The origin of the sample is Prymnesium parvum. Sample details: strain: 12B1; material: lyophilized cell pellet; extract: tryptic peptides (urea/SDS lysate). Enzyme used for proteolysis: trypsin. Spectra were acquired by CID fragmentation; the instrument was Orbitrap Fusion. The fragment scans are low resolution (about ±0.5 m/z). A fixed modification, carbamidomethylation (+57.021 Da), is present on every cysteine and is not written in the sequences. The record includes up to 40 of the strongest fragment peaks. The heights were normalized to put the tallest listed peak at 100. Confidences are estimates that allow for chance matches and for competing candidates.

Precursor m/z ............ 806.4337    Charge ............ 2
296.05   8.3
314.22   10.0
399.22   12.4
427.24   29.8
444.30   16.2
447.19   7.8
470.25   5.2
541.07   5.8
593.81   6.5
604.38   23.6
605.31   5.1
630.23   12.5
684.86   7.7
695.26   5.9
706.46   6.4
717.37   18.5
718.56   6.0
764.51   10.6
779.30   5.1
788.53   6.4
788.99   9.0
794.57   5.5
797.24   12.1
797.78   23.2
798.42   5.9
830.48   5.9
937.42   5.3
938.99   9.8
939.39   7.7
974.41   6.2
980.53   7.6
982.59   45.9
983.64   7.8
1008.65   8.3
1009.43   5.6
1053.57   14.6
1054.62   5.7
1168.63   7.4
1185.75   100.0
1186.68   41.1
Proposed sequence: PSELPNGSIIGTASLR
Chance of being right: 90%
Theoretical neutral mass: 1610.8628 Da; Bonds covered: 6 of 15; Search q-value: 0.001; Protein's organism: Prymnesium parvum; Observed mass: 1610.853 Da; Residues the ladder does not order: P1-E3, P5-G7, G11-R16
Peaks accounted for:
ion	m/z
y6	604.38
y7 +I	717.37
y8 +I	830.48
y12	1185.75
b3 +PSE	314.22
b4 +L	427.24
b7 +PNG	695.26
b10 +SII	1008.65
y12-17	1168.63
b3-18	296.05
b8-18	764.51
a4	399.22
a10	980.53
precursor-18^2	797.78
y6+i	605.31
y7+i	718.56
y12+i	1186.68